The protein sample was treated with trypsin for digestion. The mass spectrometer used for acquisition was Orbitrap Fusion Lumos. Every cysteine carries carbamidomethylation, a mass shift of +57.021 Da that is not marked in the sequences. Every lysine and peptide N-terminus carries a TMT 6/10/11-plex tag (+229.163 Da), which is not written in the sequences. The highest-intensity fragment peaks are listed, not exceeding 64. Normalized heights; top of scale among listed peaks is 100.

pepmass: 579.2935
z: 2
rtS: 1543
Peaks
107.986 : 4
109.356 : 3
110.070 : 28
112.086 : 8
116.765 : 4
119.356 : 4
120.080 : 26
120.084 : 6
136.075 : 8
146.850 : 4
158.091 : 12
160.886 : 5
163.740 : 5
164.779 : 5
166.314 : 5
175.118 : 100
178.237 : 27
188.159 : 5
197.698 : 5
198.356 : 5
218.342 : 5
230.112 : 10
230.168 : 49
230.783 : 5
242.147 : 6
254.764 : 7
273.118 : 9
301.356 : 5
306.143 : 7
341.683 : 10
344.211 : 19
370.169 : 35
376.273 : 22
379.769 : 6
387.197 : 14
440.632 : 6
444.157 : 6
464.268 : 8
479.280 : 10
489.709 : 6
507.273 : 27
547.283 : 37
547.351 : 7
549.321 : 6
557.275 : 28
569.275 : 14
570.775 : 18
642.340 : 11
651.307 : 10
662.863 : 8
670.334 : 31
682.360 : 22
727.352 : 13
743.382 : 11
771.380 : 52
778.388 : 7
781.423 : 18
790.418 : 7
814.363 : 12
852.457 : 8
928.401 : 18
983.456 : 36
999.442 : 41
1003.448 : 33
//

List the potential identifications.
- NYYTPDR - 95%

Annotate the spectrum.
112.086 imm R-NH3, 136.075 imm Y, 158.091 y1-NH3, 175.118 y1, 230.168 cleaved tag, 273.118 y2-NH3, 344.211 b1, 370.169 y3-NH3, 387.197 y3, 479.280 a2, 507.273 b2, 570.775 precursor-NH3++, 642.340 a3, 651.307 y5, 670.334 b3, 743.382 a4, 771.380 b4, 814.363 y6, 983.456 b6

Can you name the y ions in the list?
y1, y3, y5 and y6.

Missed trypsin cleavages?
None were missed.

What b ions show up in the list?
b1, b2, b3, b4 and b6.